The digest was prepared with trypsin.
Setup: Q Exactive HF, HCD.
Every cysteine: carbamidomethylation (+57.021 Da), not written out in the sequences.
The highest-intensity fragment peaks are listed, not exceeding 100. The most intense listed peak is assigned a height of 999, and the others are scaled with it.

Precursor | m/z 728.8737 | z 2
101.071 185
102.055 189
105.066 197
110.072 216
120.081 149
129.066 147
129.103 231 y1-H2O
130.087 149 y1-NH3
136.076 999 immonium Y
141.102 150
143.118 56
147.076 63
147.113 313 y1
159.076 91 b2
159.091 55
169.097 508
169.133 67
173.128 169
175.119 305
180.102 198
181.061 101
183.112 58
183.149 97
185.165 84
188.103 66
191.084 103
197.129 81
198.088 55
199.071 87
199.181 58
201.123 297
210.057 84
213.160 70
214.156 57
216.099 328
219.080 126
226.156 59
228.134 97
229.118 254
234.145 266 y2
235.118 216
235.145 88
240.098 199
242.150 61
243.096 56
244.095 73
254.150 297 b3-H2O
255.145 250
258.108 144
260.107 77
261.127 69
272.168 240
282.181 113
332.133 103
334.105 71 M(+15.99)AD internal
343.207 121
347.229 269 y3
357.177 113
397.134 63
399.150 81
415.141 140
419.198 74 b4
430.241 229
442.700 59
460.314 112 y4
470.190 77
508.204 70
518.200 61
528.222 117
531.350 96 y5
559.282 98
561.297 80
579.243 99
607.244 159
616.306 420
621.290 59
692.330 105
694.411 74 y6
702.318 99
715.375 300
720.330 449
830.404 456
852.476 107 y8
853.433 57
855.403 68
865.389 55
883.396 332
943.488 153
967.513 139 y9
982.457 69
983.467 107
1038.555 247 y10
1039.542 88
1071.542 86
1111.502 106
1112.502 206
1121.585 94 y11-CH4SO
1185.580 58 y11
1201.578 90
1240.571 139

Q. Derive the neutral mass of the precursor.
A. Neutral mass = 2 × (m/z − 1.00728) = 1455.733 Da.

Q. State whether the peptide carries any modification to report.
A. Yep: oxidation on M4.

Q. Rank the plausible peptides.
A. ASIM(+15.99)ADSAYAILSK
Probability: 99%
Could also be: -
Another precursor seems to contribute: HPDADALYVEQIDVGESAPR, 3+, precursor 728.02. Ions: y1 175.119, b2 235.118, y3 343.207, y4 430.241, y5 559.282, b6 607.244, y6 616.306, y7 715.375, b7 720.330, y8 830.404, b8 883.396, y9 943.488, b9 982.457, y10 1071.542, b10 1111.502